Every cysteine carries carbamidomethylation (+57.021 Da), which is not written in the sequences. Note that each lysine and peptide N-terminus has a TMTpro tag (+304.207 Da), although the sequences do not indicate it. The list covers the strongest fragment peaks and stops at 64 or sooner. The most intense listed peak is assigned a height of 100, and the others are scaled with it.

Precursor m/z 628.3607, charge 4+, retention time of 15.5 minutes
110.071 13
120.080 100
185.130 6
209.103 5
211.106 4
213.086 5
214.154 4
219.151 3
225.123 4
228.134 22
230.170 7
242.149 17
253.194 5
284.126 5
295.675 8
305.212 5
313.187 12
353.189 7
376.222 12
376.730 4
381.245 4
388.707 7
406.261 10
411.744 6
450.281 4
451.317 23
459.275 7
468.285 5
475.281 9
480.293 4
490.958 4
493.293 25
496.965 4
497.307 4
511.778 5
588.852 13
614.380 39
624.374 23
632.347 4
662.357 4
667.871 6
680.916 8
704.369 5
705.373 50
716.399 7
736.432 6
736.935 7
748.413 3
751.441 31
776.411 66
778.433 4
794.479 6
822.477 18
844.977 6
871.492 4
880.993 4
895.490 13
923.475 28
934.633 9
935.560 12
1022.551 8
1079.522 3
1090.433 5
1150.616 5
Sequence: TSPDAFVQLALQLAHYK
Est. probability: 0.99
Runners-up: -
Modified residues: only the fixed ones; Monoisotopic mass: 2509.4190 Da; Mass error: -2.1 ppm; Bond coverage: 14 of 16; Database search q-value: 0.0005; Protein match: Carnitine O-palmitoyltransferase 1, liver isoform (CPT1A, P50416); Location: 564-580; Taxon: Homo sapiens; Measured neutral mass: 2509.414 Da; Stretches of unproven order: P3-D4, L11-Q12
Interpreted peaks: 451.317 [y(1)], 614.380 [y(2)], 751.441 [y(3)], 376.222 [y(3)++], 822.477 [y(4)], 411.744 [y(4)++], 935.560 [y(5)], 468.285 [y(5)++], 588.852 [y(7)++], 624.374 [y(8)++], 680.916 [y(9)++], 496.965 [y(10)+++], 794.479 [y(11)++], 406.261 [b(1)], 493.293 [b(2)], 705.373 [b(4)], 776.411 [b(5)], 923.475 [b(6)], 1022.551 [b(7)], 1150.616 [b(8)], 736.432 [y(10)-NH3++], 475.281 [b(2)-H2O], 748.413 [a(5)], 185.130 [int. LA], 209.103 [int. AH], 213.086 [int. PD], 214.154 [int. QL-CO], 228.134 [int. VQ], 242.149 [int. QL], 284.126 [int. PDA], 313.187 [int. QLA], 110.071 [imm. H], 120.080 [imm. F], 305.212 [intact tag], 736.935 [y(10)-NH3++ isotope]

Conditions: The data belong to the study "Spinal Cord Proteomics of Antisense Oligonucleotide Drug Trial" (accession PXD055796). The sample analysed here came from Homo sapiens. Proteolysis: trypsin. Spectra were recorded on Orbitrap Astral using HCD fragmentation.